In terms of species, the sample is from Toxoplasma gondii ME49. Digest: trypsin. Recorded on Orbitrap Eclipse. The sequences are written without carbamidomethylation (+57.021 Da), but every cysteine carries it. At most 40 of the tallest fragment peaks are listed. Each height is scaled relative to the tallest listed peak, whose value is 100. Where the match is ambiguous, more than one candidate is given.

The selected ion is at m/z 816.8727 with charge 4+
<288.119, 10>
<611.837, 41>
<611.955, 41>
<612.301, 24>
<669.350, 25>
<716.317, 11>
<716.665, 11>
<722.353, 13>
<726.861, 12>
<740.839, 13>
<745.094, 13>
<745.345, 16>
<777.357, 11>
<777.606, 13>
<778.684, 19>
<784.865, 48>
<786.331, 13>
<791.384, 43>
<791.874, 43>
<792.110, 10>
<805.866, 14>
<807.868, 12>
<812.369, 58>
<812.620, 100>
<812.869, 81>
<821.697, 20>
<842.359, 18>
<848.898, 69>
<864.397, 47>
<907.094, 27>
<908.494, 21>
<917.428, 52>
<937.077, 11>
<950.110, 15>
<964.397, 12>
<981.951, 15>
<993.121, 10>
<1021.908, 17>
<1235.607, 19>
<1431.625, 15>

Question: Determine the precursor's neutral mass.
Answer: The calculation (m/z − 1.00728) × 4 returns 3263.462 Da.

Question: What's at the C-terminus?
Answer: The residue is arginine (R).

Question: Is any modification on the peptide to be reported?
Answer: No modifications to list.

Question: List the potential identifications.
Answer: {"TGEEEKKEGENAEHDEDDASRPAGGVAPPSR": "99%"}

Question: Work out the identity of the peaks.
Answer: b3 288.12 | y13++ 611.84 | y18+++ 611.96 | y14++ 669.35 | b13++ 716.32 | y21+++ 716.67 | y15++ 726.86 | y28++++ 745.09 | y28++++ isotope 745.35 | y29++++ 777.36 | y29++++ isotope 777.61 | y23+++ 778.68 | b21+++ 786.33 | y16++ 791.38 | precursor-H2O++++ 812.37 | precursor-NH3++++ 812.62 | precursor-NH3++++ isotope 812.87 | y24+++ 821.70 | b15++ 842.36 | y17++ 848.90 | y25+++ 864.40 | y26+++ 907.09 | y10 908.49 | y18++ 917.43 | b27+++ 937.08 | y27+++ 950.11 | b17++ 964.40 | y19++ 981.95 | y28+++ 993.12 | b18++ 1021.91 | b13 1431.63